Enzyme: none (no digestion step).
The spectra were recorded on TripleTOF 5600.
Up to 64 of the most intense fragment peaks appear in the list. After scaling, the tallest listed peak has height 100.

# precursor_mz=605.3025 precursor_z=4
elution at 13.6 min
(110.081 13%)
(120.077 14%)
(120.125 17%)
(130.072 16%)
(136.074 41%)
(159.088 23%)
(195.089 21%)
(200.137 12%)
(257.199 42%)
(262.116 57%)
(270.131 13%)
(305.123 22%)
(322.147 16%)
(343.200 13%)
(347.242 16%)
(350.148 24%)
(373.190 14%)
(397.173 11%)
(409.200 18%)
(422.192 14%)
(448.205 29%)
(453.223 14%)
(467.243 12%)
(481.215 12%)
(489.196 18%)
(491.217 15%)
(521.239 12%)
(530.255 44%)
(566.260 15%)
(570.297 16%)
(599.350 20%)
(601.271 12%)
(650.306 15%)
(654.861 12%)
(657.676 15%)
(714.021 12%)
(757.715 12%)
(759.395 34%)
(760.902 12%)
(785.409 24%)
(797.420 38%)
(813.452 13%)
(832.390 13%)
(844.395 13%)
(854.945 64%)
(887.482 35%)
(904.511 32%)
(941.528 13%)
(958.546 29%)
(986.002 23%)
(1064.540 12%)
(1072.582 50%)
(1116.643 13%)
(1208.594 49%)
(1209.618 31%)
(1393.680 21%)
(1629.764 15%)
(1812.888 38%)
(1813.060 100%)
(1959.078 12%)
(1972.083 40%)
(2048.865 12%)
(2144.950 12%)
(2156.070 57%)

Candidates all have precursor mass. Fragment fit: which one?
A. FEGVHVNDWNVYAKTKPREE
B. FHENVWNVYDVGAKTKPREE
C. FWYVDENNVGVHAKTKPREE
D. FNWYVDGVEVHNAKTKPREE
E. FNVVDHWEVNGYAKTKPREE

Answer: D
Matching the b and y ions to the spectrum gives 6 for A, 5 for B, 5 for C, 15 for D and 7 for E.

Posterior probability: 99%
Fragment matches:
a1+: 120.077
Imm-Y: 136.074
b2+: 262.116
b3+: 448.205
y4+: 530.255
y15+++: 570.297
y11++: 654.861
y17+++: 657.676
b19+++: 757.715
y6+: 759.395
y14++: 797.420
y15++: 854.945
y7+: 887.482
y8-NH3+: 941.528
y8+: 958.546
y17++: 986.002
y9+: 1072.582
y10+: 1209.618